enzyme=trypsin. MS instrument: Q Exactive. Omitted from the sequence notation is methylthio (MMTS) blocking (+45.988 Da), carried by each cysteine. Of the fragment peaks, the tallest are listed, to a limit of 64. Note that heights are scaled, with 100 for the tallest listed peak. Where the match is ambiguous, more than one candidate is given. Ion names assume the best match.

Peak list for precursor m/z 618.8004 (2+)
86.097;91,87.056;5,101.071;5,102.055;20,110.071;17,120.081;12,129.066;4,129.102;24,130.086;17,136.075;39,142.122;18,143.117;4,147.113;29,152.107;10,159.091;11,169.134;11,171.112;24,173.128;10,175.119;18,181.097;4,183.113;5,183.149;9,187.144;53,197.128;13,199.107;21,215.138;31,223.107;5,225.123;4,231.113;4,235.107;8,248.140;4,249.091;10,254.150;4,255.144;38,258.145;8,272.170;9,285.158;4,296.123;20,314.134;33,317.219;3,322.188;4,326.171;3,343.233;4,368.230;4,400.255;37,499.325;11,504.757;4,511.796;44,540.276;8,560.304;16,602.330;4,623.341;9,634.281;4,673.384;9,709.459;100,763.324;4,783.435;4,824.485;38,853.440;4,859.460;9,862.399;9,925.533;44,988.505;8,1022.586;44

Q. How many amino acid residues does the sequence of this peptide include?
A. It has 10 residues.

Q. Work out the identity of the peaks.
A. 147.11: y_1, 560.30: y_5, 673.38: y_6, 859.46: y_7, 988.51: y_8, 249.09: b_2, 129.10: y_1-H2O, 130.09: y_1-NH3, 258.15: y_2-H2O, 314.13: b_3-CH4SO, 86.10: immonium L/I, 87.06: immonium N, 102.06: immonium E, 159.09: immonium W

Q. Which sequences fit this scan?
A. M(ox)TEWIGNLEK (almost certain)
Probable co-eluting peptide: LTPTDPLVGPVK/2 at m/z 618.86, with 215.14: b_2, 343.23: y_3, 400.26: y_4, 499.33: y_5, 709.46: y_7, 824.49: y_8, 925.53: y_9, 1022.59: y_10